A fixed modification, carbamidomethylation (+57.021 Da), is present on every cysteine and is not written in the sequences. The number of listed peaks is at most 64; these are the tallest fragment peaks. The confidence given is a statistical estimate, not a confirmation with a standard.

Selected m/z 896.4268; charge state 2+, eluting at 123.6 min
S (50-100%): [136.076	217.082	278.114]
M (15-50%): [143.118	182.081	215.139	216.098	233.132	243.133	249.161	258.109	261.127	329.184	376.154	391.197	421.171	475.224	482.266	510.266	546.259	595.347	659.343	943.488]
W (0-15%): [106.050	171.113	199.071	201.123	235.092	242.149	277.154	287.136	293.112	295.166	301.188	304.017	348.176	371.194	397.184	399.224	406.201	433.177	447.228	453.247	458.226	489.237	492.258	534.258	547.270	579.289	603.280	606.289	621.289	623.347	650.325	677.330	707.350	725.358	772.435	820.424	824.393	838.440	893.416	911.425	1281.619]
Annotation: 106.050 [y1], 235.092 [y2], 348.176 [y3], 278.114 [b2], 391.197 [b3], 606.289 [b5], 677.330 [b6], 824.393 [b7], 911.425 [b8], 1281.619 [b11], 217.082 [y2-H2O], 893.416 [b8-H2O], 287.136 [SQA internal], 329.184 [LSQ internal], 371.194 [LQE internal], 421.171 [QEY internal], 458.226 [SLQE internal], 534.258 [LQEY internal], 136.076 [Y immonium]
Top hit: YNLSQAFSLQEYLES
Conf.: 0.99
Theoretical neutral mass: 1790.8363 Da; Intensity explained: 37%; Source protein: Carbamoyl phosphate synthase large chain (carB, A0AAI8QGU9); Residues: 1218-1232; Organism: Helicobacter cinaedi; Stretches of unproven order: Y1-N2, S4-Q5, L9-E11

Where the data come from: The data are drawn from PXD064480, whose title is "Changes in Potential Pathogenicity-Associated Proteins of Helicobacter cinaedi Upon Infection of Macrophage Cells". Source species: Helicobacter cinaedi CCUG 18818 = ATCC BAA-847. The sample: strain: ATCC BAA-847. Proteins were cut into peptides with trypsin. The instrument used was Q Exactive HF.